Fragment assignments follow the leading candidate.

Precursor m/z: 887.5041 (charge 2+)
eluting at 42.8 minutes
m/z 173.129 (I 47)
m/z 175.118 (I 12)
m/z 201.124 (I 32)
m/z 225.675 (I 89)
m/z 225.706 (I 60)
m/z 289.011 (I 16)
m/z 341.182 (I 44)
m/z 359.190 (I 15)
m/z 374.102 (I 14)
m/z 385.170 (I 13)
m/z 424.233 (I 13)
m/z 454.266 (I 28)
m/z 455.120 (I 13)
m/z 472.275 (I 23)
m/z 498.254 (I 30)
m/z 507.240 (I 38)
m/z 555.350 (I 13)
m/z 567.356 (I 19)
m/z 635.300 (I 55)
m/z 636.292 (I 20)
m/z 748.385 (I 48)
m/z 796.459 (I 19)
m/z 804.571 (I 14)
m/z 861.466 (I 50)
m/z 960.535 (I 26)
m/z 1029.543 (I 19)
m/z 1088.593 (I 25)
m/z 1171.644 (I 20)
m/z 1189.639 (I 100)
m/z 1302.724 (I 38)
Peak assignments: 173.129 a2, 201.124 b2, 341.182 b4-H2O, 359.190 b4, 454.266 b5-H2O, 472.275 b5, 507.240 y5, 635.300 y7, 748.385 y8, 796.459 b8-H2O, 861.466 y9, 960.535 y10, 1088.593 y11, 1189.639 y12, 1302.724 y13
First choice: SIASLLTQVLLGAGDSTK
Posterior probability: 99%
Other possibilities: -
Formula: C77H136N20O27
Theoretical neutral mass: 1772.9884 Da
Precursor error: +3.0 ppm
Explained intensity: 62%
From protein: Plasma protease C1 inhibitor (Serping1, P97290)
Taxon: Mus musculus
Neutral mass: 1772.994 Da

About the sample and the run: The protein sample was treated with trypsin for digestion. Spectra from Orbitrap Exploris 240, fragmentation method HCD.